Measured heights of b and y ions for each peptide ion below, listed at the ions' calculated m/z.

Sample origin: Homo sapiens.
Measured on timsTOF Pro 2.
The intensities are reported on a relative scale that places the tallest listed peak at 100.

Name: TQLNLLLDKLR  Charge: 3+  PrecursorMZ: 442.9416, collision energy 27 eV
<pre>
343.198 | 19 [b3]
416.298 | 50 [y3]
492.814 | 50 [y8++]
531.325 | 100 [y4]
570.325 | 8 [b5]
644.409 | 59 [y5]
757.493 | 10 [y6]
870.577 | 21 [y7]
984.620 | 8 [y8]
</pre>

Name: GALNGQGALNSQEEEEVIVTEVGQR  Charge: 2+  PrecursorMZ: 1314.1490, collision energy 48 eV
<pre>
360.199 | 100 [y3]
459.267 | 10 [y4]
541.273 | 43 [b6]
588.310 | 37 [y5]
689.358 | 47 [y6]
788.426 | 52 [y7]
901.510 | 11 [y8]
1129.621 | 35 [y10]
1258.664 | 10 [y11]
</pre>

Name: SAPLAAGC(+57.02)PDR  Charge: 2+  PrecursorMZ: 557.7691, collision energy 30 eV
<pre>
256.129 | 39 [b3]
369.213 | 46 [b4]
387.199 | 16 [y3]
440.250 | 42 [b5]
547.229 | 52 [y4]
604.251 | 50 [y5]
675.288 | 44 [y6]
746.325 | 100 [y7]
859.409 | 7 [y8]
956.462 | 40 [y9]
</pre>

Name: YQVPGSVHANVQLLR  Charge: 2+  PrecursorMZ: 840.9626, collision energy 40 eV
<pre>
292.129 | 100 [b2]
391.198 | 84 [b3]
401.287 | 23 [y3]
488.250 | 33 [b4]
529.346 | 19 [y4]
628.414 | 6 [y5]
632.304 | 19 [b6]
731.372 | 25 [b7]
742.457 | 9 [y6]
813.494 | 45 [y7]
868.431 | 6 [b8]
950.553 | 33 [y8]
1049.621 | 7 [y9]
1136.653 | 18 [y10]
1152.580 | 13 [b11]
1193.675 | 30 [y11]
1280.638 | 18 [b12]
1290.728 | 65 [y12]
1389.796 | 6 [y13]
</pre>

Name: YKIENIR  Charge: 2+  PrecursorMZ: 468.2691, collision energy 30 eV
<pre>
288.203 | 32 [y2]
402.246 | 42 [y3]
405.250 | 16 [b3]
531.289 | 34 [y4]
644.373 | 100 [y5]
761.419 | 42 [b6]
772.468 | 30 [y6]
</pre>

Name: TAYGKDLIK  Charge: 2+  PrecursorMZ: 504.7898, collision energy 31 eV
<pre>
260.197 | 66 [y2]
373.281 | 49 [y3]
488.308 | 13 [y4]
616.403 | 49 [y5]
636.299 | 43 [b6]
673.424 | 34 [y6]
836.488 | 100 [y7]
907.525 | 11 [y8]
</pre>

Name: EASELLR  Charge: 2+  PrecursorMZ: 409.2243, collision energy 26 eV
<pre>
288.203 | 53 [y2]
401.287 | 66 [y3]
530.330 | 27 [y4]
617.362 | 100 [y5]
688.399 | 28 [y6]
</pre>

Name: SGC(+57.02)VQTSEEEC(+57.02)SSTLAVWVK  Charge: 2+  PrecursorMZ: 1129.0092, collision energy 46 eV
<pre>
404.160 | 79 [b4]
432.261 | 100 [y3]
532.218 | 10 [b5]
602.366 | 21 [y5]
715.450 | 64 [y6]
978.383 | 11 [b9]
</pre>

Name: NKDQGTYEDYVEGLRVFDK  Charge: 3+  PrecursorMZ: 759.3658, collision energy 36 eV
<pre>
358.172 | 12 [b3]
409.208 | 70 [y3]
417.745 | 43 [y7++]
486.231 | 31 [b4]
526.220 | 70 [b9++]
531.801 | 60 [y9++]
607.752 | 59 [b10++]
613.332 | 28 [y10++]
644.300 | 35 [b6]
664.378 | 13 [y5]
807.363 | 33 [b7]
816.899 | 31 [y13++]
834.483 | 42 [y7]
895.933 | 58 [y15++]
959.963 | 83 [y16++]
963.526 | 93 [y8]
1007.979 | 29 [b17++]
1017.476 | 100 [y17++]
1051.433 | 13 [b9]
1062.594 | 12 [y9]
1065.492 | 83 [b18++]
1214.496 | 64 [b10]
1225.658 | 25 [y10]
1340.684 | 28 [y11]
1632.790 | 25 [y13]
</pre>

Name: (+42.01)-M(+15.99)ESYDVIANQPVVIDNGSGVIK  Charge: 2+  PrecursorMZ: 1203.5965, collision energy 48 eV
<pre>
359.265 | 66 [y3]
406.128 | 52 [b3]
503.319 | 47 [y5]
569.191 | 57 [b4]
684.218 | 93 [b5]
783.287 | 40 [b6]
789.410 | 40 [y8]
896.371 | 41 [b7]
902.494 | 45 [y9]
967.408 | 21 [b8]
1001.563 | 90 [y10]
1081.451 | 100 [b9]
1197.684 | 48 [y12]
1209.509 | 62 [b10]
1439.785 | 100 [y14]
1510.822 | 50 [y15]
1623.906 | 76 [y16]
</pre>

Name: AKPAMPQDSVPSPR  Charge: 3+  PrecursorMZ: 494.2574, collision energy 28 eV
<pre>
228.632 | 33 [y4++]
272.172 | 27 [y2]
297.192 | 24 [b3]
359.204 | 16 [y3]
456.257 | 100 [y4]
463.724 | 28 [b9++]
491.751 | 34 [y9++]
499.270 | 19 [b5]
555.325 | 28 [y5]
642.357 | 6 [y6]
757.384 | 22 [y7]
839.408 | 8 [b8]
926.440 | 32 [b9]
982.495 | 31 [y9]
1025.508 | 18 [b10]
</pre>

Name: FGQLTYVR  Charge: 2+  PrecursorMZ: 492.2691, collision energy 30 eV
<pre>
274.187 | 23 [y2]
333.156 | 80 [b3]
437.251 | 67 [y3]
538.298 | 55 [y4]
651.382 | 100 [y5]
779.441 | 29 [y6]
836.462 | 40 [y7]
</pre>